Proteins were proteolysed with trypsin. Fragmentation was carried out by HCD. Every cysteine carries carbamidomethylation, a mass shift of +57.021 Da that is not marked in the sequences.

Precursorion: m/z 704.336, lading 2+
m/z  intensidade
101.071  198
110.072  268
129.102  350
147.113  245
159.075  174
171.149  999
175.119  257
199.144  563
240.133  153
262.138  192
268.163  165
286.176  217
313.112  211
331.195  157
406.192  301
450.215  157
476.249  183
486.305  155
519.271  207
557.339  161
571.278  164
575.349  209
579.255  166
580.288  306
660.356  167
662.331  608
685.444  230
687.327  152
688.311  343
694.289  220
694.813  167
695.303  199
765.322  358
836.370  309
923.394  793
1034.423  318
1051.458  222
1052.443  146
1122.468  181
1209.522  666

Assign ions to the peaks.
y1 147.113 | y4 450.215 | y5 579.255 | y6 694.289 | y7 765.322 | y8 836.370 | y9 923.394 | y10 1051.458 | y12 1209.522 | b2 199.144 | b3 286.176 | y1-H2O 129.102 | y10-NH3 1034.423 | b3-H2O 268.163 | a2 171.149 | int(SA) 159.075 | immonium Q 101.071

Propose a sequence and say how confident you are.
VVSAQSAADESSEK (prob. 0.99)

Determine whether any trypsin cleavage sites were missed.
No missed sites.

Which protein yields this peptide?
1-phosphatidylinositol 4,5-bisphosphate phosphodiesterase epsilon-1 (PLCE1, Q9P212), residues 19 to 32.